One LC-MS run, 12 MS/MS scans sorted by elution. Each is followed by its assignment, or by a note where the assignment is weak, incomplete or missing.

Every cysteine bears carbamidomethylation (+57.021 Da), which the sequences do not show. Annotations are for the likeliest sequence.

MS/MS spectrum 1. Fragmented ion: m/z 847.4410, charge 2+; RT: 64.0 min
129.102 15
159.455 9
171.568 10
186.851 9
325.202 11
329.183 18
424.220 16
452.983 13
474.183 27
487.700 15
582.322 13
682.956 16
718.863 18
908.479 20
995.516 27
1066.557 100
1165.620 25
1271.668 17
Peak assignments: 129.102 -> y1-H2O, 329.183 -> b4, 424.220 -> y4, 718.863 -> y15++, 908.479 -> y9, 995.516 -> y10, 1066.557 -> y11, 1165.620 -> y12
Interpretation: ASVAEAVASGGKIEYGGK [90%]
Protein: Putative aldehyde dehydrogenase family 7 member A1 homolog (alh-9, P46562)
Neutral mass: 1692.867 Da

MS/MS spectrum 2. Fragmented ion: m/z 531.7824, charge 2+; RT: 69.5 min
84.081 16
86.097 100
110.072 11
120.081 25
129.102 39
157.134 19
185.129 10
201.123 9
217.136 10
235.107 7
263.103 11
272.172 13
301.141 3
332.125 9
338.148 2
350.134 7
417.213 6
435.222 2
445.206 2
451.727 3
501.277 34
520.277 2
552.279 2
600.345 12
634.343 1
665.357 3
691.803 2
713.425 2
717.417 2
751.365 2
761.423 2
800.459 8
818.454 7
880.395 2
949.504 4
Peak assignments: 86.097 -> immonium L/I, 120.081 -> immonium F, 201.123 -> SI internal, 235.107 -> a2, 263.103 -> b2, 332.125 -> b3-H2O, 350.134 -> b3, 445.206 -> b4-H2O, 501.277 -> y5, 600.345 -> y6, 713.425 -> y7, 800.459 -> y8
Interpretation: FDSIVPTAGR [90%]
Protein: ATP-dependent 6-phosphofructokinase 1 (pfk-1.1, Q9TZL8)
Neutral mass: 1061.550 Da

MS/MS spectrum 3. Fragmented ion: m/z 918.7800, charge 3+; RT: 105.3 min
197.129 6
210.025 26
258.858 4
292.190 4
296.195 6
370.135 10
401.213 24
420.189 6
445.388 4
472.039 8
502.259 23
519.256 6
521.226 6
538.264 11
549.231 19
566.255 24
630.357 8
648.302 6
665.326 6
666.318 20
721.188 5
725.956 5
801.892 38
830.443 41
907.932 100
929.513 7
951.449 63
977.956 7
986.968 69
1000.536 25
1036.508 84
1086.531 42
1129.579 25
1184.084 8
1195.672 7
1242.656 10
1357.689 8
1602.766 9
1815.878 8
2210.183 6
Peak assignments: 197.129 -> PV internal, 296.195 -> PVV internal, 370.135 -> b4-H2O, 401.213 -> y3, 502.259 -> y4, 566.255 -> b6-H2O, 630.357 -> y5, 665.326 -> b7-H2O, 666.318 -> b7-NH3, 801.892 -> y15++, 830.443 -> y7, 907.932 -> y17++, 929.513 -> y8, 951.449 -> y18++, 977.956 -> y19-H2O++, 986.968 -> y19++, 1000.536 -> y9, 1036.508 -> y20++, 1129.579 -> y10, 1184.084 -> y23++, 1242.656 -> y11, 1357.689 -> y12, 1602.766 -> y15
Interpretation: ESNGPVVVASPDGGMDIEAVAEKTPER [99%]
Protein: Succinate--CoA ligase [GDP-forming] subunit beta, mitochondrial (sucg-1, P53589)
Neutral mass: 2753.318 Da

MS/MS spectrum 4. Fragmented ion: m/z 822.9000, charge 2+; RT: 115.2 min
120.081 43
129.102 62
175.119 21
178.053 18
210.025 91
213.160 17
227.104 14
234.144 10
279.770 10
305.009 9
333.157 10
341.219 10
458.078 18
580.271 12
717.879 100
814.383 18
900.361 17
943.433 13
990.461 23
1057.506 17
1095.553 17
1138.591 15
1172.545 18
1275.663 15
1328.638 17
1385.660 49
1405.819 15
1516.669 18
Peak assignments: 120.081 -> immonium F, 175.119 -> y1, 814.383 -> p-NH3++, 1057.506 -> y8, 1172.545 -> y9, 1328.638 -> y11, 1385.660 -> y12, 1516.669 -> y13
Interpretation: KMGGVDFSMQFLER [90%]
Protein: GB1/RHD3-type G domain-containing protein (atln-1, Q9BMU4)
Neutral mass: 1643.785 Da

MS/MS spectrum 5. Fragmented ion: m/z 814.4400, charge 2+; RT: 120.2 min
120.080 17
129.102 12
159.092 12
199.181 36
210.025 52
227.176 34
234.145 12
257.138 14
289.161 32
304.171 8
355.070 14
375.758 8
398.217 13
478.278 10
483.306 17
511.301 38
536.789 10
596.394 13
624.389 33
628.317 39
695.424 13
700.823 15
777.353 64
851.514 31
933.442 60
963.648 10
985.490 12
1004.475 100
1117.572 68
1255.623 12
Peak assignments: 120.080 -> immonium F, 199.181 -> a2, 227.176 -> b2, 289.161 -> y2, 398.217 -> LFH internal, 483.306 -> a4, 511.301 -> b4, 596.394 -> a5, 624.389 -> b5, 695.424 -> b6, 777.353 -> y6, 851.514 -> b8, 933.442 -> y8, 1004.475 -> y9, 1117.572 -> y10
Interpretation: ILFHLAGVPFEDNR [90%]
Protein: glutathione transferase (gst-39, Q9NAB0)
Neutral mass: 1626.865 Da

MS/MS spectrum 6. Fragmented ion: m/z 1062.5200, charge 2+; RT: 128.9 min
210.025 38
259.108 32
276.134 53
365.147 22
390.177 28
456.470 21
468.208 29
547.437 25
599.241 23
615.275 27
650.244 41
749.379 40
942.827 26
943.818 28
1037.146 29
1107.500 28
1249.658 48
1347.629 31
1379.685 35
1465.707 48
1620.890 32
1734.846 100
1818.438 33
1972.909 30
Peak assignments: 259.108 -> b2-NH3, 276.134 -> b2, 390.177 -> b3, 749.379 -> y6, 1249.658 -> y12, 1465.707 -> y14, 1734.846 -> y17
Interpretation: FQNPATSESATAAVCSLLEK [90%]
Protein: Exportin-T (xpo-3, W6RQY2)
Neutral mass: 2123.025 Da

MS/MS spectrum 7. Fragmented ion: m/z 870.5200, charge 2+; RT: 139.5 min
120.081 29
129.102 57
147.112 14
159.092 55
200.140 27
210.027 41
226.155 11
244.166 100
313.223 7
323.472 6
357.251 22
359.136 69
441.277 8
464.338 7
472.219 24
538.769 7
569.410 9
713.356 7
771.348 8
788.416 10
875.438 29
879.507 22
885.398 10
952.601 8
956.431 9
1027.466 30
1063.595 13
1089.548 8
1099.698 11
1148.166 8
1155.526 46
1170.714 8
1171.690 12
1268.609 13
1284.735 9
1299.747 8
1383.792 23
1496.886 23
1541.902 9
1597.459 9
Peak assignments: 120.081 -> immonium F, 129.102 -> y1-H2O, 147.112 -> y1, 200.140 -> b2, 226.155 -> y2-H2O, 244.166 -> y2, 313.223 -> b3, 357.251 -> y3, 441.277 -> b5, 569.410 -> y5, 788.416 -> b8, 952.601 -> y9, 1099.698 -> y10, 1170.714 -> y11, 1284.735 -> b13, 1299.747 -> y12, 1383.792 -> b14, 1496.886 -> b15
Interpretation: AKLGAEAFAQALLVIPK [99%]
Protein: T-complex protein 1 subunit zeta (cct-6, P46550)
Neutral mass: 1739.025 Da
Probable co-eluting peptide: DGWLIGAAATFDSSSNK/2 at m/z 870.41, with 359.136 -> b3, 472.219 -> b4, 885.398 -> y8, 956.431 -> y9, 1027.466 -> y10, 1155.526 -> y12, 1268.609 -> y13

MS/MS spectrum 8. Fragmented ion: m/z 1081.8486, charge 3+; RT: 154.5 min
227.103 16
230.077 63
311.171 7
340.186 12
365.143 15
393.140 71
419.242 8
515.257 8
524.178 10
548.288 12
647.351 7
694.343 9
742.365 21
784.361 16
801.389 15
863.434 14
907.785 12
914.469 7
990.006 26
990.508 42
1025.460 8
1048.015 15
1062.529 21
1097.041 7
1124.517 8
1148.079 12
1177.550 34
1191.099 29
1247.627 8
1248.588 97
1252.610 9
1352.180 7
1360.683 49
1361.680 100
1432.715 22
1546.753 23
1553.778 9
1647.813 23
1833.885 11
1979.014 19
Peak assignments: 230.077 -> b2, 340.186 -> PEI internal, 365.143 -> a3, 393.140 -> b3, 524.178 -> b4, 694.343 -> y6, 990.006 -> y18++, 990.508 -> y18++ 13C, 1025.460 -> y9, 1097.041 -> y20++, 1124.517 -> y10, 1191.099 -> y22++, 1247.627 -> y23++, 1252.610 -> y11, 1352.180 -> y25-NH3++, 1360.683 -> y25++, 1553.778 -> y14, 1979.014 -> y18
Interpretation: DNYMPEISTVDPSQLTSIKVDTDTSDMLK [90%]
Protein: Small ribosomal subunit protein eS17 (rps-17, O01692)
Neutral mass: 3242.524 Da
Probable co-eluting peptide: ISQWTNAIADAQSEVEMLR/2 at m/z 1081.53, with 419.242 -> y3, 548.288 -> y4, 647.351 -> y5, 801.389 -> b7, 863.434 -> y7, 914.469 -> b8, 1062.529 -> y9, 1177.550 -> y10, 1248.588 -> y11, 1361.680 -> y12, 1432.715 -> y13, 1546.753 -> y14, 1647.813 -> y15, 1833.885 -> y16

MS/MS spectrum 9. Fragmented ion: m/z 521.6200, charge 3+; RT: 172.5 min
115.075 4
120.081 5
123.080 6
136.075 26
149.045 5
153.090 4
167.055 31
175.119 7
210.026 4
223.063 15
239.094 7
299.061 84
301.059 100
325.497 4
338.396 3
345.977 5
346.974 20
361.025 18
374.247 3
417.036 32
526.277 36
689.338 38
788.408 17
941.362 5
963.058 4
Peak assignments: 120.081 -> immonium F, 136.075 -> immonium Y, 175.119 -> y1, 526.277 -> y4, 689.338 -> y5, 788.408 -> y6
Interpretation: YAALSLGVVYGFFR [90%]
Protein: ATP synthase F(0) complex subunit e, mitochondrial (CELE_R04F11.2, Q21732)
Neutral mass: 1561.838 Da

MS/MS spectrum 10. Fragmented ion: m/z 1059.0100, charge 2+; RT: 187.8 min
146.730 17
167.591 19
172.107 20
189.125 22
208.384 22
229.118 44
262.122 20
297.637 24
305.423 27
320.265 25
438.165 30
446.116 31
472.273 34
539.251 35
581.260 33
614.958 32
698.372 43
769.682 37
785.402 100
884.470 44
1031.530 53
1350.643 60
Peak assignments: 229.118 -> b2, 472.273 -> y4, 539.251 -> b4, 698.372 -> y6, 785.402 -> y7, 884.470 -> y8, 1031.530 -> y9, 1350.643 -> y12
Interpretation: DIFYEVDGFFVSPEDLPK [90%]
Neutral mass: 2116.005 Da

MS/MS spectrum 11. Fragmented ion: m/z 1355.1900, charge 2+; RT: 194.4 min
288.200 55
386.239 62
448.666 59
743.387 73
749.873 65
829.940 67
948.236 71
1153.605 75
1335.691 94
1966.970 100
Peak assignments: 288.200 -> y2, 743.387 -> b7, 1335.691 -> y11, 1966.970 -> y16
Interpretation: TVDLTNVFQQIDGDYDNLKELLR [60%]; or anything else [40%]
Neutral mass: 2708.365 Da

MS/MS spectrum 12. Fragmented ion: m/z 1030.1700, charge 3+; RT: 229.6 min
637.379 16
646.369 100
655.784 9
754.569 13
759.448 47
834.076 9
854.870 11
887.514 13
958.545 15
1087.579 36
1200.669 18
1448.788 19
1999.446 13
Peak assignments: 646.369 -> y6, 759.448 -> y7, 887.514 -> y8, 958.545 -> y9, 1087.579 -> y10, 1200.669 -> y11, 1448.788 -> y13
Interpretation: YDYENVDAAGANLLMTFLEAQLPAFVGR [90%]
Protein: phosphoglucomutase (alpha-D-glucose-1,6-bisphosphate-dependent) (pgm-1, Q21742)
Neutral mass: 3087.488 Da

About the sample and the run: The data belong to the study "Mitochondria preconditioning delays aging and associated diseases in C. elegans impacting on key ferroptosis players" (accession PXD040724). This sample is of Caenorhabditis elegans origin. Sample conditions: material: whole worms; extract: tryptic digest of worm lysate. Enzyme: trypsin. The instrument used was Q Exactive.